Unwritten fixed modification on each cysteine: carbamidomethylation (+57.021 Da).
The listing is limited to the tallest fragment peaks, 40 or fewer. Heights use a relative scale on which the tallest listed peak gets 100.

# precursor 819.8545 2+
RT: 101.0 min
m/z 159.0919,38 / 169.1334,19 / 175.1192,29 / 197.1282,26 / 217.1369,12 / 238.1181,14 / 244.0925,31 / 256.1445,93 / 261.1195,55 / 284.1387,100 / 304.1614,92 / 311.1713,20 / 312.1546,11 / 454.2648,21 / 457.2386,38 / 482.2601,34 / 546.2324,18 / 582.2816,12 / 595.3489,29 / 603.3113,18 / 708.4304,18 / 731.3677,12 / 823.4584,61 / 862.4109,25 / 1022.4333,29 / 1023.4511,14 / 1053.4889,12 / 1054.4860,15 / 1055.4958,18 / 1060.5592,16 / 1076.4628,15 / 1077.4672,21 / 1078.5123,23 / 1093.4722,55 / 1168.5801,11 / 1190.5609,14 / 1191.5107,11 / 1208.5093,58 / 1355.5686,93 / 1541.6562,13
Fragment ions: {"y(1) +R": 175.1192, "y(2) +E": 304.1614, "y(5) +AID": 603.3113, "y(6) +Q": 731.3677, "y(7) +M": 862.4109, "y(8) +C": 1022.4333, "y(9) +A": 1093.4722, "y(10) +D": 1208.5093, "y(11) +F": 1355.5686, "y(12) +W": 1541.6562, "b(2) +PW": 284.1387, "b(4) +FD": 546.2324, "y(9)-17": 1076.4628, "a(2)": 256.1445, "immonium W": 159.0919}
Putative peptide: PWFDACMQAIDER
Probability correct: 0.99
Lower-ranked matches: none
Formula: C71H103N19O22S2; Mass error: -1.3 ppm; Protein match: Probable nicotinate-nucleotide pyrophosphorylase [carboxylating] (nadC, Q1LJD0)

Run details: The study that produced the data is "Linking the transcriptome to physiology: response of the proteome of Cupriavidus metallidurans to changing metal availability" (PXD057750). Sample origin: Cupriavidus metallidurans CH34. Protease: trypsin. Which instrument and fragmentation? Orbitrap Exploris 480 and HCD.